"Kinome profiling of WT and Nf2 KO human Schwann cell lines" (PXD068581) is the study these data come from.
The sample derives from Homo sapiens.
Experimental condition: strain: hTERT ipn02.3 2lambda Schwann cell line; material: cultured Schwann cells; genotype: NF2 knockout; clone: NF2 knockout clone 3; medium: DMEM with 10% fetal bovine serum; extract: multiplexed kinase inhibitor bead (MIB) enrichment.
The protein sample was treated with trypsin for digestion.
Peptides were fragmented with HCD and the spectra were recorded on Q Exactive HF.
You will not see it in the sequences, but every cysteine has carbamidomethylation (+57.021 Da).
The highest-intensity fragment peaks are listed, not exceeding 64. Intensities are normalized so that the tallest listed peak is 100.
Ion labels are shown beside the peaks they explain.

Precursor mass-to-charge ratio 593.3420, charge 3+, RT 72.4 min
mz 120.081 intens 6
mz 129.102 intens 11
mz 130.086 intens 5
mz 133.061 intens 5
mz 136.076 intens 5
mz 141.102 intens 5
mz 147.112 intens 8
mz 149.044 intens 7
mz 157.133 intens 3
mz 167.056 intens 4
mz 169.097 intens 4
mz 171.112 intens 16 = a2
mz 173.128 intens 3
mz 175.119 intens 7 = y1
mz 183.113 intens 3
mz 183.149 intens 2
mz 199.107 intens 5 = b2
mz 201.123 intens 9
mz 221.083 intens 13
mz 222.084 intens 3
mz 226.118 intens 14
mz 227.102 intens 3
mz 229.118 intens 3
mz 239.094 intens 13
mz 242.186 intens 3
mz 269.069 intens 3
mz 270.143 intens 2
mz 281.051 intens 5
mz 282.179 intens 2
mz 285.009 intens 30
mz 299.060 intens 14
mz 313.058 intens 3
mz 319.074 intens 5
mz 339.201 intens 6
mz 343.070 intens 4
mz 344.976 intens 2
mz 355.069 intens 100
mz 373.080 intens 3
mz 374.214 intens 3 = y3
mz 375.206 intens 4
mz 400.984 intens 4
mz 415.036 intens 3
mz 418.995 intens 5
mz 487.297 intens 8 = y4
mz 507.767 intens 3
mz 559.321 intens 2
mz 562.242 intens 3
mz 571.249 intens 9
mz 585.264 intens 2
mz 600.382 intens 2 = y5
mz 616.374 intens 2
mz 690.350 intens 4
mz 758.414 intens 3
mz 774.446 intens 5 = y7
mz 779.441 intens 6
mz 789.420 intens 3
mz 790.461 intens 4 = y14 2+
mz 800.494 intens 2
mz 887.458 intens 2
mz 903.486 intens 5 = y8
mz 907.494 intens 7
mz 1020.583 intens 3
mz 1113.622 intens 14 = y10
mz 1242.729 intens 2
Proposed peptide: PTPQLKPIESSILAQR [0.95]
Formula: C79H136N22O24 | Monoisotopic mass: 1777.0098 Da | Intensity explained: 15% | Backbone bonds with an ion: 8 of 15 | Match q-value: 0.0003 | Organism: Homo sapiens | Order not fixed by the main ion series: P1-T2, P3-K6, P7-I8, A14-Q15